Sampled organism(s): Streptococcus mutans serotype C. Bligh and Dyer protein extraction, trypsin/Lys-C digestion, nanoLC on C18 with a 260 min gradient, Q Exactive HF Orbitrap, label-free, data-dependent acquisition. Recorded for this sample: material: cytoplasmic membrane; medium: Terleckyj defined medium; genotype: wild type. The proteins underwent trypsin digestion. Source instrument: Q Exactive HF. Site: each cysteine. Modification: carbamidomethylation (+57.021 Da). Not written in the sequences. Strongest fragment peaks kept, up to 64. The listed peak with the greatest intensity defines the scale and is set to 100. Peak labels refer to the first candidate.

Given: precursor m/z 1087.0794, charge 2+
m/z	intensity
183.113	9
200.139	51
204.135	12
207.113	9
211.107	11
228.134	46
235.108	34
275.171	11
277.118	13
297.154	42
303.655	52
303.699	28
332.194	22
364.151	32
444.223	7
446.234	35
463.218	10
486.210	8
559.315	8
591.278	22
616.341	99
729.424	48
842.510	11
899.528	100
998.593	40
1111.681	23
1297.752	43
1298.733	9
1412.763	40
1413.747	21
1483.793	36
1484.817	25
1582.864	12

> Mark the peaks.
204.14 y2
275.17 y3
332.19 y4
446.23 y5
559.32 y6
616.34 y7
729.42 y8
842.51 y9
899.53 y10
998.59 y11
1111.68 y12
1297.75 y14
1412.76 y15
1483.79 y16
1582.86 y17
228.13 b2
591.28 b5
211.11 b2-NH3
297.15 b3-H2O
444.22 b4-H2O
200.14 a2
207.11 internal SF-CO
235.11 internal SF
277.12 internal FE
364.15 internal SFE
463.22 internal SFEV

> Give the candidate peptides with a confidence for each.
NISFEVADGELVGLIGLNGAGK (confident)

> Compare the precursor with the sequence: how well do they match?
By calculation the m/z is 1087.0786, which means an error of +0.7 ppm.

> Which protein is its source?
ABC transporter ATP-binding protein (IGS65_005805, A0AAX1K0Q1), residues 19 to 40.